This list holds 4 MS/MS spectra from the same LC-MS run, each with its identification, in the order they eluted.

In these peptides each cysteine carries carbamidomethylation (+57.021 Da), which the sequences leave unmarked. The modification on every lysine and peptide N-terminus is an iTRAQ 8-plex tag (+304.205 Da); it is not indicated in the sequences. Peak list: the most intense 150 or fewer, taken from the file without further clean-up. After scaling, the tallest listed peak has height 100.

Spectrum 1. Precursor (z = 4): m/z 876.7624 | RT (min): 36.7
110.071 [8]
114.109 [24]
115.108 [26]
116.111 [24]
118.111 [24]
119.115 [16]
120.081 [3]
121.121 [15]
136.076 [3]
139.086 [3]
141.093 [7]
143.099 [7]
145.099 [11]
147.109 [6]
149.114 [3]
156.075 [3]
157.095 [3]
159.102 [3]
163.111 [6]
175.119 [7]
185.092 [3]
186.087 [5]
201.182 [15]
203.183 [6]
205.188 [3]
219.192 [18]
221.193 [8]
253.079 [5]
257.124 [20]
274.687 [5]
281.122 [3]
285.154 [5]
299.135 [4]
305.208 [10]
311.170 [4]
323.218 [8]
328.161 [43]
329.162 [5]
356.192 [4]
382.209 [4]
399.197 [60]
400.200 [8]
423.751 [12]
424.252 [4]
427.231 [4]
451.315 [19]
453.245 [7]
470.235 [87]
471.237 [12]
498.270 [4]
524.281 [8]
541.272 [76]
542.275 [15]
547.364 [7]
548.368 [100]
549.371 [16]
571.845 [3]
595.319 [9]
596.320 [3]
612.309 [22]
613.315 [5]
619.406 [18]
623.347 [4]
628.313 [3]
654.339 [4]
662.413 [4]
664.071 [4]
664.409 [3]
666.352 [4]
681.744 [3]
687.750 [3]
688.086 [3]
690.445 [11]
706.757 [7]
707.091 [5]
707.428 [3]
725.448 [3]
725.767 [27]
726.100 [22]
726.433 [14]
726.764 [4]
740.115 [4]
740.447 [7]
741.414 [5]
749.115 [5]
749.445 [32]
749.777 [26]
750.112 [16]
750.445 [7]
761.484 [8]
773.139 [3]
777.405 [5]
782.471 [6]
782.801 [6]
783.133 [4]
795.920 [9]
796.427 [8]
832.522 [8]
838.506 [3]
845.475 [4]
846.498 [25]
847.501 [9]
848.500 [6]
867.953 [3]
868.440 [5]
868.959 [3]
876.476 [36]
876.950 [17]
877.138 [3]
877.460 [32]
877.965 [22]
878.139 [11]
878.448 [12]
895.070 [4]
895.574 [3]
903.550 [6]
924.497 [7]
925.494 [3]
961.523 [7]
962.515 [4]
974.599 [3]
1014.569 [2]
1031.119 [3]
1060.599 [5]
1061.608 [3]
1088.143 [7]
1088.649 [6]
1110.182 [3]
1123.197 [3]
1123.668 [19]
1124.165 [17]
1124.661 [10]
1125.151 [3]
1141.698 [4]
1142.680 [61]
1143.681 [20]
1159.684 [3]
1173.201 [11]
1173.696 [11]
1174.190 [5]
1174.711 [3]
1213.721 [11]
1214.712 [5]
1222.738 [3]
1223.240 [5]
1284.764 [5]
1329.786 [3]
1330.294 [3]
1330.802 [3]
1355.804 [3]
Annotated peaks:
451.315  y1 +K
548.368  y2 +P
274.687  y2++
662.413  y3 +N
749.445  y4 +S
846.498  y5 +P
423.751  y5++
961.523  y6 +D
1060.599  y7 +V
1159.684  y8 +V
1329.786  y10 +AV
895.070  b7++
664.071  b10+++ +GGS
1031.119  b11++ +A
687.750  b11+++
706.757  b12+++ +G
1088.143  b13++ +G
725.767  b13+++
1123.668  b14++ +A
1173.201  b15++ +V
782.471  b15+++
1222.738  b16++ +V
1213.721  b16-H2O++
186.087  internal AGG
257.124  internal AGGA
281.122  internal PSN-H2O
285.154  internal GGAV
299.135  internal PSN
136.076  imm. Y
114.109  tag reporter
115.108  tag reporter
116.111  tag reporter
118.111  tag reporter
119.115  tag reporter
121.121  tag reporter
424.252  y5++ isotope
549.371  y2 isotope
664.409  b10+++ isotope
688.086  b11+++ isotope
707.091  b12+++ isotope
707.428  b12+++ 2nd isotope
726.100  b13+++ isotope
726.433  b13+++ 2nd isotope
726.764  b13+++ 3rd isotope
750.445  y4 isotope
782.801  b15+++ isotope
783.133  b15+++ 2nd isotope
847.501  y5 isotope
848.500  y5 2nd isotope
895.574  b7++ isotope
1061.608  y7 isotope
1088.649  b13++ isotope
1124.165  b14++ isotope
1124.661  b14++ 2nd isotope
1173.696  b15++ isotope
1174.190  b15++ 2nd isotope
1223.240  b16++ isotope
Ranked matches: {"KYKETLLGGSAGGAVVVDPSNPK": 0.99}
Elemental formula: C129[13C]28H263N39[15N]4O45 | Monoisotopic mass: 3503.0434 Da | Intensity explained: 40% | From protein: Rho GDP-dissociation inhibitor 3 (C7M84_014845, A0A3R7NUJ0) | Residues: 51-73 | Measured neutral mass: 3503.020 Da

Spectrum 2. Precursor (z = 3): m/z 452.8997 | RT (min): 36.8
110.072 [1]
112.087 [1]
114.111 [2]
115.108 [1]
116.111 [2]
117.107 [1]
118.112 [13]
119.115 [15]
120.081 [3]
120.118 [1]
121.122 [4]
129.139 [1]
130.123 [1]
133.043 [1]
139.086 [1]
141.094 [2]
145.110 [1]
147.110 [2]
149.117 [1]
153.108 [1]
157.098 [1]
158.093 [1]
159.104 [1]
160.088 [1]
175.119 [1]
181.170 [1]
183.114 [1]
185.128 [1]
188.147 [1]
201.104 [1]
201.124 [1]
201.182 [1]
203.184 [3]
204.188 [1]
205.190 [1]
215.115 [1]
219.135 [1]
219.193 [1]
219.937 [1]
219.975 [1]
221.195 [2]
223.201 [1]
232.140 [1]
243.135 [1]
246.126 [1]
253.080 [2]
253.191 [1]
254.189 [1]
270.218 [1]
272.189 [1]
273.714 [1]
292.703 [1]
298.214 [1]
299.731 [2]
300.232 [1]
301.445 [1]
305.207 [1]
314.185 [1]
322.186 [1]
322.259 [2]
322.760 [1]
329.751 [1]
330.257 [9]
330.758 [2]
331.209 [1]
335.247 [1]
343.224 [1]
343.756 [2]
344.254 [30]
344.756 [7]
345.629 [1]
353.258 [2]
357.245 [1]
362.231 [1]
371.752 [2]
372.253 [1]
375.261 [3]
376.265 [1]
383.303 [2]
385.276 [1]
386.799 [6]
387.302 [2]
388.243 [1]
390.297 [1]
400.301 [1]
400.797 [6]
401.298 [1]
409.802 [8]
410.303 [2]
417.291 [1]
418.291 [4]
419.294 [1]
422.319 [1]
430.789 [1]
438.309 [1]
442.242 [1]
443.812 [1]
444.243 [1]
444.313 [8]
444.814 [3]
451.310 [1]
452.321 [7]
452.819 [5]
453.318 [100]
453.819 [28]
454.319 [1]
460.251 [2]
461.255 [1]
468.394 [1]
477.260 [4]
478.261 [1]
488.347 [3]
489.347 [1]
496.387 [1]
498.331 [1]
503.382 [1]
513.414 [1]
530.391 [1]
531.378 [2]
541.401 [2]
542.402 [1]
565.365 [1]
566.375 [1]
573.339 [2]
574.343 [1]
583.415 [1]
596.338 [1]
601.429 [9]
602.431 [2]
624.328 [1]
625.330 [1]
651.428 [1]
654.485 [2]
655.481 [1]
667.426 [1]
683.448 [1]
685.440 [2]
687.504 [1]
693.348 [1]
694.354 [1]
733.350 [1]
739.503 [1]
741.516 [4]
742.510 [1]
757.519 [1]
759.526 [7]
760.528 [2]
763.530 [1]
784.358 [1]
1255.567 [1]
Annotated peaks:
175.119  y1 +R
232.140  y2 +G
331.209  y3 +V
460.251  y4 +E
573.339  y5 +I
362.231  b1 +G
477.260  b2 +D
624.328  b3 +F
784.358  b4 +C
158.093  y1-NH3
215.115  y2-NH3
314.185  y3-NH3
442.242  y4-H2O
596.338  a3
112.087  imm. R-NH3
133.043  imm. C(cam)
114.111  tag reporter
115.108  tag reporter
116.111  tag reporter
117.107  tag reporter
118.112  tag reporter
119.115  tag reporter
120.118  tag reporter
121.122  tag reporter
461.255  y4 isotope
478.261  b2 isotope
574.343  y5 isotope
625.330  b3 isotope
Ranked matches: {"GDFCIEVGR": 0.90}
Elemental formula: C51[13C]7H93N16[15N]O18S | Monoisotopic mass: 1355.6810 Da | Intensity explained: 15% | Measured neutral mass: 1355.677 Da

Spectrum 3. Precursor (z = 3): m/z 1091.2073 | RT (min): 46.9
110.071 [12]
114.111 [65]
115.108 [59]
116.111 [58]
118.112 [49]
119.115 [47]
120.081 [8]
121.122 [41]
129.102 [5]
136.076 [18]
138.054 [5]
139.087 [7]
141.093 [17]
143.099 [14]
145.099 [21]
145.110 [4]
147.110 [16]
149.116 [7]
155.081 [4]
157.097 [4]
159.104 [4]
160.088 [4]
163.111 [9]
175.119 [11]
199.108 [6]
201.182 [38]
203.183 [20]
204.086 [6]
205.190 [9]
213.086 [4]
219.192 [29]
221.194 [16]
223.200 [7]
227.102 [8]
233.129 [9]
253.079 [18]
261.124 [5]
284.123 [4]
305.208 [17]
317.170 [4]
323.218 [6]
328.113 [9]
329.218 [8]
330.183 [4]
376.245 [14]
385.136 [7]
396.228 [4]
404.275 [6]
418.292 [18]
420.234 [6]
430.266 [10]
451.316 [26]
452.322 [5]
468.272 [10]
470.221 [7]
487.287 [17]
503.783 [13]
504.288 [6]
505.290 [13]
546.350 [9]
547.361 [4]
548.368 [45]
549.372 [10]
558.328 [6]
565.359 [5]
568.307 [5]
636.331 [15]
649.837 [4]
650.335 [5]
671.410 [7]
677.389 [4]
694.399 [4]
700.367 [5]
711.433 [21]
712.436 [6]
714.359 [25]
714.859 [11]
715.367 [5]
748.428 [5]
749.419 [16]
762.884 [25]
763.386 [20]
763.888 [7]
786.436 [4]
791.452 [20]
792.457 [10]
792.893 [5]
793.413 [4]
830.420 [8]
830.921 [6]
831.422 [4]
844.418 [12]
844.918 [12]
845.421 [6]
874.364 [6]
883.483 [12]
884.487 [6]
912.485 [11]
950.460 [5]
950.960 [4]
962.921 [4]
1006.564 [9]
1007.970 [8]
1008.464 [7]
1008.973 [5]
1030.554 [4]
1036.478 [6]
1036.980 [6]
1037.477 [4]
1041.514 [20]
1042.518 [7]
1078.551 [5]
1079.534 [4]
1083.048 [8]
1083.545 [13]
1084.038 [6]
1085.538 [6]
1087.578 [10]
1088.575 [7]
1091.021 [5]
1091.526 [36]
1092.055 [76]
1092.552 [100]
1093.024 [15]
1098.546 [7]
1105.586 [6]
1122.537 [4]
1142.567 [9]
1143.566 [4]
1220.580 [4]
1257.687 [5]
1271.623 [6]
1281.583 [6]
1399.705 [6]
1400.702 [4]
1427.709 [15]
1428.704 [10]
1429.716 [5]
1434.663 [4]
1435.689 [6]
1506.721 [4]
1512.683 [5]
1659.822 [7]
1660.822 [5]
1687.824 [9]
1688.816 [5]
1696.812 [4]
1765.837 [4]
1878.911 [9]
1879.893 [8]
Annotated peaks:
451.316  y1 +K
548.368  y2 +P
711.433  y3 +Y
883.483  y5 +GD
1030.554  y6 +F
1087.578  y7 +G
1257.687  y9 +GL
792.893  y12++ +PDD
468.272  b1 +Y
1006.564  b6
503.783  b6++
568.307  b7++ +E
649.837  b8++ +Y
1427.709  b9 +E
714.359  b9++
762.884  b10++ +P
1687.824  b11 +Y
844.418  b11++
950.460  b13++ +PD
1007.970  b14++ +D
1036.478  b15++ +G
1093.024  b16++ +L
694.399  y3-NH3
1659.822  a11
1085.538  parent-NH3+++
328.113  internal PDD
385.136  internal PDDG
136.076  imm. Y
114.111  tag reporter
115.108  tag reporter
116.111  tag reporter
118.112  tag reporter
119.115  tag reporter
121.122  tag reporter
452.322  y1 isotope
504.288  b6++ isotope
549.372  y2 isotope
650.335  b8++ isotope
712.436  y3 isotope
714.859  b9++ isotope
715.367  b9++ 2nd isotope
763.386  b10++ isotope
763.888  b10++ 2nd isotope
844.918  b11++ isotope
845.421  b11++ 2nd isotope
884.487  y5 isotope
950.960  b13++ isotope
1008.464  b14++ isotope
1008.973  b14++ 2nd isotope
1036.980  b15++ isotope
1037.477  b15++ 2nd isotope
1088.575  y7 isotope
1428.704  b9 isotope
1429.716  b9 2nd isotope
1660.822  a11 isotope
1688.816  b11 isotope
Ranked matches: {"YGLRPDEYEPYPDDGLGFGDYPK": 0.99}
Elemental formula: C137[13C]14H215N33[15N]2O46 | Monoisotopic mass: 3270.5971 Da | Intensity explained: 45% | From protein: NADH dehydrogenase (C7M84_021352, A0A423U8Q2) | Residues: 55-77 | Measured neutral mass: 3270.600 Da
Further peaks fit a co-eluting peptide: LQMAQSDANQINNLYR (2+), giving y1 175.119, b4 748.428, b7 1078.551, y12 1435.689, y13 1506.721, y15 1765.837

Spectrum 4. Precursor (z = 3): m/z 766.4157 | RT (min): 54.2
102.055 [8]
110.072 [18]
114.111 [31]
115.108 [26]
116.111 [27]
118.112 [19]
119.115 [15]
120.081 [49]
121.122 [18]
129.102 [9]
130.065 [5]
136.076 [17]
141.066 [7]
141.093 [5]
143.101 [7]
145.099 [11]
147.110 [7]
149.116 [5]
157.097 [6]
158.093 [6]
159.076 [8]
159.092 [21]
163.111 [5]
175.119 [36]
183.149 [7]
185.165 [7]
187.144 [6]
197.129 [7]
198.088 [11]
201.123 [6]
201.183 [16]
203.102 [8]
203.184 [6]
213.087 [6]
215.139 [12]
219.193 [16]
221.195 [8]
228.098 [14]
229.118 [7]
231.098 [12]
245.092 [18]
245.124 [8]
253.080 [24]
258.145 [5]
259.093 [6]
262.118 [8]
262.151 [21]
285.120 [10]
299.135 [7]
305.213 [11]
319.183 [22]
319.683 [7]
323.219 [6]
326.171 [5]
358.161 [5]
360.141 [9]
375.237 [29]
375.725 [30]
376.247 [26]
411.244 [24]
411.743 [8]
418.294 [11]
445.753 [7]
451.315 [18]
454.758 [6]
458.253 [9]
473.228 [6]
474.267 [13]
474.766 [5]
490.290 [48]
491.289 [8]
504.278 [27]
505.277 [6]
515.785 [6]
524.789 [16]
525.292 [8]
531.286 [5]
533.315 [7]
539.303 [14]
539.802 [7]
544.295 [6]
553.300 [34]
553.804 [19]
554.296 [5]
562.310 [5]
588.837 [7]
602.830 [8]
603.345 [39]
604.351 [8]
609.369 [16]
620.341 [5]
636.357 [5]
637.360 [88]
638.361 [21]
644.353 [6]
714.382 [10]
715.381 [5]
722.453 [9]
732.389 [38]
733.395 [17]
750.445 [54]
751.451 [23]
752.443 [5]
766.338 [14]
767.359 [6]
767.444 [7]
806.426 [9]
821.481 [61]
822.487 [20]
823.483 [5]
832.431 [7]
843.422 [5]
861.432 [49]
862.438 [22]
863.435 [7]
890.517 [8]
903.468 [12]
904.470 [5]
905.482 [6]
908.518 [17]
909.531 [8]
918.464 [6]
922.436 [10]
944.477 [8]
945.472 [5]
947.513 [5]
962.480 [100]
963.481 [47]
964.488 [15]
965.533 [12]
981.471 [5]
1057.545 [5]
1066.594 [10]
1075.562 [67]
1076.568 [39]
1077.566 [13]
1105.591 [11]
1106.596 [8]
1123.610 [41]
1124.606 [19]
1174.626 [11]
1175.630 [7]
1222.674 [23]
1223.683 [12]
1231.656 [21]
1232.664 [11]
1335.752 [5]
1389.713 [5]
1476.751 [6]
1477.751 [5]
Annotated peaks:
175.119  y1 +R
262.151  y2 +S
375.237  y3 +L
504.278  y4 +E
603.345  y5 +V
732.389  y6 +E
861.432  y7 +E
962.480  y8 +T
1075.562  y9 +I
1174.626  y10 +V
1231.656  y11 +G
1389.713  y13 +GT
1476.751  y14 +S
554.296  y16+++ +LA
376.247  b1 +A
490.290  b2 +N
637.360  b3 +F
750.445  b4 +L
821.481  b5 +A
908.518  b6 +S
965.533  b7 +G
1066.594  b8 +T
1123.610  b9 +G
1222.674  b10 +V
1335.752  b11 +I
158.093  y1-NH3
245.124  y2-NH3
714.382  y6-H2O
843.422  y7-H2O
944.477  y8-H2O
473.228  y8-NH3++
1057.545  y9-H2O
620.341  b3-NH3
1105.591  b9-H2O
609.369  a3
722.453  a4
129.102  internal GV-CO
141.066  internal AS-H2O
157.097  internal GV
159.076  internal AS
187.144  internal IT-CO
197.129  internal IT-H2O
201.123  internal LS
203.102  internal TE-CO
213.087  internal TE-H2O
215.139  internal IT
229.118  internal EV
231.098  internal TE
258.145  internal TGV
259.093  internal EE
262.118  internal NF
358.161  internal EEV
360.141  internal TEE
102.055  imm. E
305.213  cleaved tag
114.111  tag reporter
115.108  tag reporter
116.111  tag reporter
118.112  tag reporter
119.115  tag reporter
121.122  tag reporter
491.289  b2 isotope
505.277  y4 isotope
604.351  y5 isotope
638.361  b3 isotope
715.381  y6-H2O isotope
733.395  y6 isotope
751.451  b4 isotope
822.487  b5 isotope
862.438  y7 isotope
863.435  y7 2nd isotope
945.472  y8-H2O isotope
963.481  y8 isotope
964.488  y8 2nd isotope
1076.568  y9 isotope
1077.566  y9 2nd isotope
1106.596  b9-H2O isotope
1124.606  b9 isotope
1175.630  y10 isotope
1223.683  b10 isotope
1232.664  y11 isotope
1477.751  y14 isotope
Ranked matches: {"ANFLASGTGVITEEVELSR": 0.99}
Elemental formula: C93[13C]7H165N26[15N]O34 | Monoisotopic mass: 2296.2217 Da | Intensity explained: 68% | From protein: Putative integrin alpha-PS4-like isoform X1 (C7M84_016967, A0A3R7M202) | Residues: 15-33 | Measured neutral mass: 2296.225 Da

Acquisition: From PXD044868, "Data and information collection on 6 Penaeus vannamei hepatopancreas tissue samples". Origin (species): Penaeus vannamei. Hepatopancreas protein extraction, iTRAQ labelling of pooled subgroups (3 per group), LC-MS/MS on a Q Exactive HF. Protein digestion was performed with trypsin. Run on Q Exactive HF.